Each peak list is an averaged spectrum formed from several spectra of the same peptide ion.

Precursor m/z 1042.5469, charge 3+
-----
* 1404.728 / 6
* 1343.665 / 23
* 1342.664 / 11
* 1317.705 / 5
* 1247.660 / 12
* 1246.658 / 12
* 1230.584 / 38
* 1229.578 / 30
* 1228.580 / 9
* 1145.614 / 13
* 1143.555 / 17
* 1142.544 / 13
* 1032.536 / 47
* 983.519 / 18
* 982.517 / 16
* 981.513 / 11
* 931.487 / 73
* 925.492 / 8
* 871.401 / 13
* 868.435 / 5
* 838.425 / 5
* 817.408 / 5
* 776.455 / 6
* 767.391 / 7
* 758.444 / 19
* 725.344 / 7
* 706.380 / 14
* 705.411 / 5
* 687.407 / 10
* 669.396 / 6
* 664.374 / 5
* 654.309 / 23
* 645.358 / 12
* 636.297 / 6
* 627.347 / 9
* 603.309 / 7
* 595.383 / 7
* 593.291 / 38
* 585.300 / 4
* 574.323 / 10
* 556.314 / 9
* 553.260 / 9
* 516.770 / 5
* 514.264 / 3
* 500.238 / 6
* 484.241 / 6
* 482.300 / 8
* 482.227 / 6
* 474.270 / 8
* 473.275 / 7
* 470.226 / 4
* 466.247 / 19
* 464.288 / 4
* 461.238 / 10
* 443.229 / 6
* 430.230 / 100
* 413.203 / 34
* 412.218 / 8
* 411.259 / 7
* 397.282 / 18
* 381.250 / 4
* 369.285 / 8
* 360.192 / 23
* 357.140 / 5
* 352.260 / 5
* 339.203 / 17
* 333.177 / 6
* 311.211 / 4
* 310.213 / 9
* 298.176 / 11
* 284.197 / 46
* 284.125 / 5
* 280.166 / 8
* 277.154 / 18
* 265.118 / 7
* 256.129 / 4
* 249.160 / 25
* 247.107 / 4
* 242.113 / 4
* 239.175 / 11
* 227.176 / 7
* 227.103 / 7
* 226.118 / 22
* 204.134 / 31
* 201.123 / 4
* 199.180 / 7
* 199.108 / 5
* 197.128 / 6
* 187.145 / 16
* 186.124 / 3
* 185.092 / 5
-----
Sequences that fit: {"MM[+15.9949]VRIYTLTLAPSLDSATITPQIYPEGK": "low, 50%", "M[+15.9949]MVRIYTLTLAPSLDSATITPQIYPEGK": "low, 40%"}
These differ only in where the modification sits.
Fragment ions (top candidate):
y2 204.134
y3 333.177
y4 430.230
y5 593.291
y6 706.380
y8 931.487
y8++ 466.247
y9 1032.536
y9++ 516.770
y10 1145.614
y11 1246.658
y12 1317.705
y13 1404.728
y2-H2O 186.124
y4-H2O 412.218
y4-NH3 413.203
y7-NH3 817.408
APS internal 256.129
PSL-H2O internal 280.166
PEG internal 284.125
PSL internal 298.176
PQI internal 339.203
PSLDS internal 500.238
y11 isotope 1247.660

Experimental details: The sample was prepared from Escherichia coli. Fragmentation by HCD.